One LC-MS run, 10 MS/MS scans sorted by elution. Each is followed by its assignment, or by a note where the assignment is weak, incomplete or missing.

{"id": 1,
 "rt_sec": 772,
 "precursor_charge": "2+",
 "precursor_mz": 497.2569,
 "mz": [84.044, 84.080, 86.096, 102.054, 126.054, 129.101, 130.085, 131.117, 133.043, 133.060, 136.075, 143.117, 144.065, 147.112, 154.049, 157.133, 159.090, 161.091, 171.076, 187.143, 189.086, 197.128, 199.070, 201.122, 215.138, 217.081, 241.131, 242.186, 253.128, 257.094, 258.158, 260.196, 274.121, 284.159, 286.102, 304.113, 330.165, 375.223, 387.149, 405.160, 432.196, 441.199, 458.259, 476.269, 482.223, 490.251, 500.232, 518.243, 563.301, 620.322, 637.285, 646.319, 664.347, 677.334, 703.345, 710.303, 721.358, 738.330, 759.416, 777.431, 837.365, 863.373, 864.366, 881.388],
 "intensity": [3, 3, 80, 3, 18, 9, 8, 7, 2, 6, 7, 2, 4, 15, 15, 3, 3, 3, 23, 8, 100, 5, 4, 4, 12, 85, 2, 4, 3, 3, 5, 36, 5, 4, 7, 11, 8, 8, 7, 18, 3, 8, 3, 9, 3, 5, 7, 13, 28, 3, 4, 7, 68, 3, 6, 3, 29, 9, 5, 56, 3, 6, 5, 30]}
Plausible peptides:
- SEITSTDIK (confidence 0.99)
Assignments: 84.044 -> immonium E-H2O; 84.080 -> immonium K-NH3; 86.096 -> immonium L/I; 102.054 -> immonium E; 129.101 -> y1-H2O; 130.085 -> y1-NH3; 147.112 -> y1; 187.143 -> internal IT-CO; 189.086 -> a2; 197.128 -> internal IT-H2O; 199.070 -> b2-H2O; 215.138 -> internal IT; 217.081 -> b2; 242.186 -> y2-H2O; 260.196 -> y2; 286.102 -> internal STD-H2O; 304.113 -> internal STD; 330.165 -> b3; 375.223 -> y3; 405.160 -> internal TSTD; 458.259 -> y4-H2O; 476.269 -> y4; 490.251 -> a5; 500.232 -> b5-H2O; 518.243 -> b5; 563.301 -> y5; 664.347 -> y6; 759.416 -> y7-H2O; 777.431 -> y7

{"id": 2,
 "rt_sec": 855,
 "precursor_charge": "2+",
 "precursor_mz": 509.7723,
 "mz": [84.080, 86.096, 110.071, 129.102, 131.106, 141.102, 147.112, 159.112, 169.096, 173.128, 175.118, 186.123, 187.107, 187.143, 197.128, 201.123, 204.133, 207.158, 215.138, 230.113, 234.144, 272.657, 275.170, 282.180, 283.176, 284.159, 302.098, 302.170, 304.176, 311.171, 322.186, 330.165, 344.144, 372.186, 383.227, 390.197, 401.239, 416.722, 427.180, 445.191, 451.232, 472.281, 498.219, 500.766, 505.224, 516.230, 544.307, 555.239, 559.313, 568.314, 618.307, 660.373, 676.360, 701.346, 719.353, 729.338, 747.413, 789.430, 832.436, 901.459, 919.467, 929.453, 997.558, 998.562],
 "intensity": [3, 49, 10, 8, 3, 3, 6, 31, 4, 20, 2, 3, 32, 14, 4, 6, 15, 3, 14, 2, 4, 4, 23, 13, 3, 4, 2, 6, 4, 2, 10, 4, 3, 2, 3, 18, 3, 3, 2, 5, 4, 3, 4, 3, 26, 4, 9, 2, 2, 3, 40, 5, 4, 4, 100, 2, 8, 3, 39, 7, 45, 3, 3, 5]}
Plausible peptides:
- VSITLDDAGK (confidence 0.99)
Assignments: 84.080 -> immonium K-NH3; 86.096 -> immonium L/I; 129.102 -> y1-H2O; 147.112 -> y1; 159.112 -> a2; 169.096 -> b2-H2O; 173.128 -> internal SI-CO; 186.123 -> y2-H2O; 187.107 -> b2; 187.143 -> internal IT-CO; 197.128 -> internal IT-H2O; 201.123 -> internal SI; 204.133 -> y2; 215.138 -> internal IT; 275.170 -> y3; 282.180 -> b3-H2O; 284.159 -> internal SIT-H2O; 302.098 -> internal DDA; 302.170 -> internal SIT; 330.165 -> internal TLD; 344.144 -> internal LDD; 372.186 -> y4-H2O; 383.227 -> b4-H2O; 390.197 -> y4; 401.239 -> b4; 416.722 -> y8²⁺; 445.191 -> internal TLDD; 451.232 -> y9-H2O²⁺; 500.766 -> precursor-H2O²⁺; 505.224 -> y5; 618.307 -> y6; 701.346 -> y7-H2O; 719.353 -> y7; 832.436 -> y8; 901.459 -> y9-H2O; 919.467 -> y9

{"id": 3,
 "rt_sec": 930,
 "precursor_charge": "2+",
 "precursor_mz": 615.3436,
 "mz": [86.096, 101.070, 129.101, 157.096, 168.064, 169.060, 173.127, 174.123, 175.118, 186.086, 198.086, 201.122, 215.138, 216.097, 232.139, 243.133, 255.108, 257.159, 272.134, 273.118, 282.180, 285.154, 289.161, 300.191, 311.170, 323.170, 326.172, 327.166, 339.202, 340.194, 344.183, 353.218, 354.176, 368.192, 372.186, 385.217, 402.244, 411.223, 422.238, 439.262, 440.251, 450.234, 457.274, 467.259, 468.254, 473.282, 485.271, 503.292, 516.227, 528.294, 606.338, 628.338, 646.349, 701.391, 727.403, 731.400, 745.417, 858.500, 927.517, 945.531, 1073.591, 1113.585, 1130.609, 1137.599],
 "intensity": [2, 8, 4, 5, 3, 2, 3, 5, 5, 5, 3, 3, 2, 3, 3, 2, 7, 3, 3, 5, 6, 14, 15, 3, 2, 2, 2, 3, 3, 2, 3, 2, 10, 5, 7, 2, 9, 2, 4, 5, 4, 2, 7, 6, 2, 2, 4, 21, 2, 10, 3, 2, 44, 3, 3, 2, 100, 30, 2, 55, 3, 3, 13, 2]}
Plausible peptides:
- VGQSIVE[Methyl]TIGGR (confidence 0.90)
Assignments: 86.096 -> immonium L/I; 101.070 -> immonium Q; 129.101 -> a2; 157.096 -> b2; 173.127 -> internal SI-CO; 175.118 -> y1; 186.086 -> internal GQ; 198.086 -> internal QS-H2O; 201.122 -> internal SI; 215.138 -> internal TI; 216.097 -> internal QS; 232.139 -> y2; 243.133 -> internal VE[Methyl]; 255.108 -> internal GQS-H2O; 257.159 -> a3; 272.134 -> y3-NH3; 273.118 -> internal GQS; 282.180 -> internal SIV-H2O; 285.154 -> b3; 289.161 -> y3; 300.191 -> internal SIV; 326.172 -> internal VE[Methyl]T-H2O; 344.183 -> internal VE[Methyl]T; 354.176 -> b4-H2O; 372.186 -> b4; 385.217 -> y4-NH3; 402.244 -> y4; 457.274 -> a5; 467.259 -> b5-H2O; 485.271 -> b5; 503.292 -> y5; 528.294 -> y10-H2O²⁺; 606.338 -> precursor-H2O²⁺; 628.338 -> y6-H2O; 646.349 -> y6; 745.417 -> y7; 858.500 -> y8; 927.517 -> y9-H2O; 945.531 -> y9; 1073.591 -> y10; 1113.585 -> y11-NH3; 1130.609 -> y11

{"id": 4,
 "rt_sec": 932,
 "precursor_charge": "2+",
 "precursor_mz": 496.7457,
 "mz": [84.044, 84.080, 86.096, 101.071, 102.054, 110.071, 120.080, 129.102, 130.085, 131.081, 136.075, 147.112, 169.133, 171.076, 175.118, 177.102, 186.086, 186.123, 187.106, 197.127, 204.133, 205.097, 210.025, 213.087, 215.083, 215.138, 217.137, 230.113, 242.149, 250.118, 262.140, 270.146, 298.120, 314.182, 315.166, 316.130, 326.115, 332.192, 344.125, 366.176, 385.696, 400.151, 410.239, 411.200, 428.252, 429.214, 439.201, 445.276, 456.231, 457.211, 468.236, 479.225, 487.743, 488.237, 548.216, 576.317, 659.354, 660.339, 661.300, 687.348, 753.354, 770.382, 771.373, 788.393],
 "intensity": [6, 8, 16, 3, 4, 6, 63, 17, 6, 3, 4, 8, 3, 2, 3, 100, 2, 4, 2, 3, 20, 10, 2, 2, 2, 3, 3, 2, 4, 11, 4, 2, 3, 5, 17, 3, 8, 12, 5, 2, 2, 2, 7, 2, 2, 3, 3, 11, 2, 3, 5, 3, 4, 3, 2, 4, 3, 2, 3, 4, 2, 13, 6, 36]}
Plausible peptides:
- GFE[Dehydrated]TMLQGK (confidence 0.80)
- GFET[Dehydrated]MLQGK (confidence 0.10)
Positional isomers that this scan does not fully resolve.
Assignments for the leading candidate: 84.044 -> immonium Q-NH3; 84.080 -> immonium K-NH3; 86.096 -> immonium L/I; 101.071 -> immonium Q; 120.080 -> immonium F; 129.102 -> y1-H2O; 130.085 -> y1-NH3; 147.112 -> y1; 177.102 -> a2; 186.086 -> internal QG; 186.123 -> y2-H2O; 187.106 -> y2-NH3; 204.133 -> y2; 205.097 -> b2; 213.087 -> internal E[Dehydrated]T; 242.149 -> internal LQ; 298.120 -> b3-H2O; 314.182 -> y3-H2O; 315.166 -> y3-NH3; 316.130 -> b3; 326.115 -> internal E[Dehydrated]TM-H2O; 332.192 -> y3; 344.125 -> internal E[Dehydrated]TM; 385.696 -> y7-H2O²⁺; 428.252 -> y4-NH3; 445.276 -> y4; 457.211 -> internal E[Dehydrated]TML; 468.236 -> y8²⁺; 487.743 -> precursor-H2O²⁺; 488.237 -> precursor-NH3²⁺; 548.216 -> b5; 576.317 -> y5; 659.354 -> y6-H2O; 660.339 -> y6-NH3; 661.300 -> b6; 770.382 -> y7-H2O; 771.373 -> y7-NH3; 788.393 -> y7

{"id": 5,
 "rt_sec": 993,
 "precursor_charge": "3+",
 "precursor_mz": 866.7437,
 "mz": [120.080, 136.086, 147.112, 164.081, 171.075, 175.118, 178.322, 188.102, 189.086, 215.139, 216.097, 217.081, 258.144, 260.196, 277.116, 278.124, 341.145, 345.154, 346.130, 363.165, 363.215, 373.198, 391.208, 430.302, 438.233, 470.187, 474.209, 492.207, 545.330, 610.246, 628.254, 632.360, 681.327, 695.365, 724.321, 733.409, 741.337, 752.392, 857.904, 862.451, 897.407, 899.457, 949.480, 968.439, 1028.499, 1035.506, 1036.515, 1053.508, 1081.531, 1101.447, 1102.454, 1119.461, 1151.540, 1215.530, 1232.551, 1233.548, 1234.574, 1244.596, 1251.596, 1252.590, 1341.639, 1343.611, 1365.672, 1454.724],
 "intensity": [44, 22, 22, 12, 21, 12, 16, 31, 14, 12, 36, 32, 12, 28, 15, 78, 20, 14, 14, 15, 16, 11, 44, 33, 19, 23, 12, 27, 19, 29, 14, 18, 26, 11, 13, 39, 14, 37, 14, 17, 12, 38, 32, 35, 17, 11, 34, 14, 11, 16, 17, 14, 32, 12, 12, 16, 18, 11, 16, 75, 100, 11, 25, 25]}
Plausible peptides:
- NTFEPENEGTLITDSSETSN[Deamidated]GIIK isolated at M+1 (confidence 0.90)
Assignments: 120.080 -> immonium F; 147.112 -> y1; 171.075 -> internal TS-H2O; 188.102 -> a2; 189.086 -> internal TS; 215.139 -> internal TL; 216.097 -> b2; 217.081 -> internal TD; 260.196 -> y2; 277.116 -> internal FE; 341.145 -> internal PEN; 345.154 -> b3-H2O; 363.165 -> b3; 430.302 -> y4; 470.187 -> internal EPEN; 492.207 -> b4; 545.330 -> y5; 628.254 -> internal PENEGT; 632.360 -> y6; 733.409 -> y7; 862.451 -> y8; 949.480 -> y9; 1036.515 -> y10; 1053.508 -> y20²⁺; 1101.447 -> b10-H2O; 1102.454 -> b10-H2O M+1; 1119.461 -> b10; 1151.540 -> y11; 1215.530 -> b11-NH3; 1232.551 -> b11; 1233.548 -> b11 M+1; 1234.574 -> y12-H2O; 1252.590 -> y12; 1365.672 -> y13

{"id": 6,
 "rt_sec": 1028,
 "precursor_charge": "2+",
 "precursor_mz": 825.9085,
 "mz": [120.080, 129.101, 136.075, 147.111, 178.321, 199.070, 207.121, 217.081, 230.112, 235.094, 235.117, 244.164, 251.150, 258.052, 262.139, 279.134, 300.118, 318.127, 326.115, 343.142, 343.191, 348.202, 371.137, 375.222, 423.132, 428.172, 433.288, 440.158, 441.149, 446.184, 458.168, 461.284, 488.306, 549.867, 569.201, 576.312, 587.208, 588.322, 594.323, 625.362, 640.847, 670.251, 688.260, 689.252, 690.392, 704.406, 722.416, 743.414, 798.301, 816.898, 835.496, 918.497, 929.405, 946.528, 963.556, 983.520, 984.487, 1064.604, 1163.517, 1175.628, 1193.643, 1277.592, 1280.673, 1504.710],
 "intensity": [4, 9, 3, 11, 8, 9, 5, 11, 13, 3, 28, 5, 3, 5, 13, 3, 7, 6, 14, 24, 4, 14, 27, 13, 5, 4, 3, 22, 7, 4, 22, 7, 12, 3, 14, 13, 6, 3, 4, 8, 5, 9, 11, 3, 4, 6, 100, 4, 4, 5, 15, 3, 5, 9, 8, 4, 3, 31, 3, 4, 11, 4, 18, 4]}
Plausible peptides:
- C[Carbamidomethyl]N[Ammonia-loss]ISETQIPHILDK (confidence 0.75)
Assignments: 129.101 -> y1-H2O; 147.111 -> y1; 199.070 -> internal SE-H2O; 207.121 -> internal PH-CO; 217.081 -> internal SE; 230.112 -> internal TQ; 235.117 -> internal PH; 251.150 -> internal HI; 258.052 -> b2; 262.139 -> y2; 300.118 -> internal SET-H2O; 318.127 -> internal SET; 343.142 -> a3; 348.202 -> internal IPH; 371.137 -> b3; 375.222 -> y3; 440.158 -> b4-H2O; 441.149 -> b4-NH3; 446.184 -> internal SETQ; 458.168 -> b4; 461.284 -> internal IPHI; 488.306 -> y4; 569.201 -> b5-H2O; 576.312 -> internal PHILD; 587.208 -> b5; 588.322 -> y10-H2O²⁺; 625.362 -> y5; 640.847 -> y11²⁺; 670.251 -> b6-H2O; 688.260 -> b6; 704.406 -> y6-H2O; 722.416 -> y6; 798.301 -> b7-H2O; 816.898 -> precursor-H2O²⁺; 835.496 -> y7; 929.405 -> b8; 946.528 -> y8-NH3; 963.556 -> y8; 1064.604 -> y9; 1163.517 -> b10; 1175.628 -> y10-H2O; 1193.643 -> y10; 1280.673 -> y11; 1504.710 -> b13

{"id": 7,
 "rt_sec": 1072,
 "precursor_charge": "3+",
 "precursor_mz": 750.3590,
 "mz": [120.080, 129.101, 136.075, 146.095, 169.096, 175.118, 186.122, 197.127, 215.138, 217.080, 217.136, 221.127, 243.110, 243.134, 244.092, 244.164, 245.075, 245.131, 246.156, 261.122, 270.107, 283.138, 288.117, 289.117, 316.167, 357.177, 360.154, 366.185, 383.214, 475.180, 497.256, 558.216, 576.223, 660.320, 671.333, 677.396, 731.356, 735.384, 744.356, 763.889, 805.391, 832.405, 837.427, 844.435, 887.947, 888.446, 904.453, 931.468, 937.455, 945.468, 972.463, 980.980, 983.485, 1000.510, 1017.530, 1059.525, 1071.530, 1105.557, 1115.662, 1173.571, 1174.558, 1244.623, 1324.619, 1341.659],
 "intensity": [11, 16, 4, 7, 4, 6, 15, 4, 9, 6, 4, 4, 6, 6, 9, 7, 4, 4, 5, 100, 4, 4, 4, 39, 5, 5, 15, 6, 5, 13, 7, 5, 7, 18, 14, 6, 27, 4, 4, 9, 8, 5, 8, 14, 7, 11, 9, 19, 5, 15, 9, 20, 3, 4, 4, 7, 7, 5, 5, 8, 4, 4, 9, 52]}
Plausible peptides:
- [Delta:H(2)C(2)]-DFADTFGKPANQSLAYNHAR (confidence 0.90)
Assignments: 120.080 -> immonium F; 136.075 -> immonium Y; 169.096 -> internal PA; 175.118 -> y1; 186.122 -> internal GK; 217.080 -> internal DT; 246.156 -> y2; 261.122 -> a2; 270.107 -> internal ADT-H2O; 283.138 -> internal PAN; 288.117 -> internal ADT; 289.117 -> b2; 360.154 -> b3; 366.185 -> y6²⁺; 383.214 -> y3; 475.180 -> b4; 497.256 -> y4; 558.216 -> b5-H2O; 576.223 -> b5; 660.320 -> y5; 671.333 -> y12²⁺; 731.356 -> y6; 735.384 -> y13²⁺; 744.356 -> precursor-H2O³⁺; 763.889 -> y14²⁺; 837.427 -> y15²⁺; 844.435 -> y7; 887.947 -> y16²⁺; 888.446 -> y16²⁺ M+1; 931.468 -> y8; 945.468 -> y17²⁺; 972.463 -> y18-NH3²⁺; 980.980 -> y18²⁺; 1059.525 -> y9; 1173.571 -> y10; 1244.623 -> y11; 1324.619 -> y12-NH3; 1341.659 -> y12

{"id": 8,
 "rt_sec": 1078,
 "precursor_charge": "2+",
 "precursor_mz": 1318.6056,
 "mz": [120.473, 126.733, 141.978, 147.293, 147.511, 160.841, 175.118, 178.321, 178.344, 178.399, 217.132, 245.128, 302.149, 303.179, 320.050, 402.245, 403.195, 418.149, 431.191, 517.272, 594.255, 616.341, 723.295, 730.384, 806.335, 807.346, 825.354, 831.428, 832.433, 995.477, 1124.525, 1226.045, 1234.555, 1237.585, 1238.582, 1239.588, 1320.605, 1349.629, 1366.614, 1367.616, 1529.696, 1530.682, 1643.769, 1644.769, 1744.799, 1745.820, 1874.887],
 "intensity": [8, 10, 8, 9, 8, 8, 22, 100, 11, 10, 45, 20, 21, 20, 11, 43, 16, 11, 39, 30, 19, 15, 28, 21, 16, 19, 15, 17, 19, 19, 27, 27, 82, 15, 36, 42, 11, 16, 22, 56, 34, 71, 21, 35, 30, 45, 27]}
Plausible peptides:
- AVPFGEYETLYENEYTNVDVQR (confidence 0.90)
Assignments: 175.118 -> y1; 303.179 -> y2; 402.245 -> y3; 517.272 -> y4; 616.341 -> y5; 730.384 -> y6; 831.428 -> y7; 1237.585 -> y10; 1366.614 -> y11; 1529.696 -> y12

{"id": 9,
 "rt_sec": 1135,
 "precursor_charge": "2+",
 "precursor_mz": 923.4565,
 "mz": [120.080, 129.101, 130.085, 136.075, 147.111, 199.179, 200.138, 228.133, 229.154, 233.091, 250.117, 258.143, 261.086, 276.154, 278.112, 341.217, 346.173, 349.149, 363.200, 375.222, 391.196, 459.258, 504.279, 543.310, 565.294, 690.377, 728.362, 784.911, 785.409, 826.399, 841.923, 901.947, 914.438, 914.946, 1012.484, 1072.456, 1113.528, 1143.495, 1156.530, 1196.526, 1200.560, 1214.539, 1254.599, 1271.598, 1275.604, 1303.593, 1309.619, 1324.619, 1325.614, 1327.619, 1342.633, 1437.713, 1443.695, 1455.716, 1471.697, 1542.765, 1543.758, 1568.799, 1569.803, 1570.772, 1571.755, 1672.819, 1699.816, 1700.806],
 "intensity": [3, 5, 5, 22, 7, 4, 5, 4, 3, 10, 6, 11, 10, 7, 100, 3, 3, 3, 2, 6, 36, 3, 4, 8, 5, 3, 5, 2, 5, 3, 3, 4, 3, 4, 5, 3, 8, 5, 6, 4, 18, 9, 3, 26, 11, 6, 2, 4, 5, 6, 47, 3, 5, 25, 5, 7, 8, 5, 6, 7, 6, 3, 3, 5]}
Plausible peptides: no reliable match

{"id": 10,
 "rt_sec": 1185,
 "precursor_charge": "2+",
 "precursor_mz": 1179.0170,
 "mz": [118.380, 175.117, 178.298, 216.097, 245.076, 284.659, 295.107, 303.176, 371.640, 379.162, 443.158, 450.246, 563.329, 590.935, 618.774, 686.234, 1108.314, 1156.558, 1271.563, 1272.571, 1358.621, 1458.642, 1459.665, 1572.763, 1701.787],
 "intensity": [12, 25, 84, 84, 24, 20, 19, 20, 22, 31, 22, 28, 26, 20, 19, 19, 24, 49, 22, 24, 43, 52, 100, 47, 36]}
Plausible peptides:
- SQYYDEITSDNWYEIFQR (confidence 0.90)
Assignments: 175.117 -> y1; 216.097 -> b2; 303.176 -> y2; 379.162 -> b3; 450.246 -> y3; 563.329 -> y4; 1458.642 -> y11

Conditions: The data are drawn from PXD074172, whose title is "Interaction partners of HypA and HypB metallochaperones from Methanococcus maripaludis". The sample derives from Methanococcus maripaludis. Recorded for this sample: material: Strep-Tactin affinity-purified protein complexes. Digestion was done with trypsin. The instrument was Orbitrap Fusion Lumos.